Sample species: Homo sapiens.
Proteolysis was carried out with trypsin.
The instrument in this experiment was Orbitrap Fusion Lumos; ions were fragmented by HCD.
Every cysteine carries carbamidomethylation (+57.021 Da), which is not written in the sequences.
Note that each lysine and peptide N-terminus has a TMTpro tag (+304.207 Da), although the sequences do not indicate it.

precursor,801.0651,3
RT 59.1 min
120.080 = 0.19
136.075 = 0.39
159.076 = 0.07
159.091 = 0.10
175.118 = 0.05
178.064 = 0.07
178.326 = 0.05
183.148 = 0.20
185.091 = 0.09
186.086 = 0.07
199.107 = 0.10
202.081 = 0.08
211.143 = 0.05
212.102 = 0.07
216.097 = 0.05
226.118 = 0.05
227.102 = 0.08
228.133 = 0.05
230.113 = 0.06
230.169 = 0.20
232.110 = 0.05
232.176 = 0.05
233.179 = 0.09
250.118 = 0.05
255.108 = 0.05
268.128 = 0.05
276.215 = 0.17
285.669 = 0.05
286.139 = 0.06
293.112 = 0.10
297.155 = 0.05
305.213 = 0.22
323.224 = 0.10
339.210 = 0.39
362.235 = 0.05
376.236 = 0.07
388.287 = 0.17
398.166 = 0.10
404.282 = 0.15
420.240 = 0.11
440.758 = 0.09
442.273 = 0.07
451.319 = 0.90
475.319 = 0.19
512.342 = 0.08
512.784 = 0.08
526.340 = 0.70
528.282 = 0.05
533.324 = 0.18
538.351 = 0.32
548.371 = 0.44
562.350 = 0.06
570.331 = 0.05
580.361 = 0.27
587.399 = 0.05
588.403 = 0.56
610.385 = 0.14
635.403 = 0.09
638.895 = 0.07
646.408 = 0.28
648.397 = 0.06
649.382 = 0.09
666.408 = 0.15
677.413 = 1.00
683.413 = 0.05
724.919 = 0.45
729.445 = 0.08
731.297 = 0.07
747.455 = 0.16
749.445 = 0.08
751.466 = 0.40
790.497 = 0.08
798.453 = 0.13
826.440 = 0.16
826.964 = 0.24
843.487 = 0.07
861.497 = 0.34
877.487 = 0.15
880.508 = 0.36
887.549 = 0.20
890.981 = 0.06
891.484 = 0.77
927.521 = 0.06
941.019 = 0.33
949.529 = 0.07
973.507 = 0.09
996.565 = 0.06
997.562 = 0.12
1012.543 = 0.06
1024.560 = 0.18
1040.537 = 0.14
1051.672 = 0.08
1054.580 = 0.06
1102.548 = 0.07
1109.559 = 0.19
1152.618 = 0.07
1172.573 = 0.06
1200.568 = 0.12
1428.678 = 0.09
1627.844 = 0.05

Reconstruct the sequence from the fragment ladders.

The precursor has m/z 801.0651 and charge 3+, which gives a neutral mass of 2400.173 Da.

The y-ion series, read from the C-terminus, with a start of 19.018 (water plus a proton):
y1 451.319: +432.301 = K(+304.21)
y2 538.351: +87.032 = S
y3 666.408: +128.057 = Q
y4 826.440: +160.032 = C(+57.02)
y5 973.507: +147.067 = F
y6 1102.548: +129.041 = E
Beyond the last y ion, up to the whole peptide (MH+): 1298.63 = unidentified residues

The b-ion series, read from the N-terminus, with a start of 1.007 (one proton):
b1 362.235: +361.228 = G with the terminal +304.21
b2 475.319: +113.084 = L/I
b3 588.403: +113.084 = L/I
b4 751.466: +163.063 = Y
b5 880.508: +129.042 = E
b6 1040.537: +160.029 = C(+57.02)
b7 1200.568: +160.031 = C(+57.02)
b9 1428.678: +228.110 = tentatively D + L/I, or E + V, or M + P, order unknown

Across the two ladders, b 1200.568 to the complement of y 1102.548: 99.07 = V

Result: GLLYECCVEFCQSK, 2400.177 Da (calculated). Note that the steps do not separate L from I.

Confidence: almost certain
Labelled peaks:
120.080 → immonium F
136.075 → immonium Y
305.213 → cleaved tag
362.235 → b1
451.319 → y1
475.319 → b2
538.351 → y2
588.403 → b3
648.397 → y3-H2O
649.382 → y3-NH3
666.408 → y3
751.466 → b4
826.440 → y4
880.508 → b5
973.507 → y5
1012.543 → a6
1040.537 → b6
1102.548 → y6
1172.573 → a7
1200.568 → b7
1428.678 → b9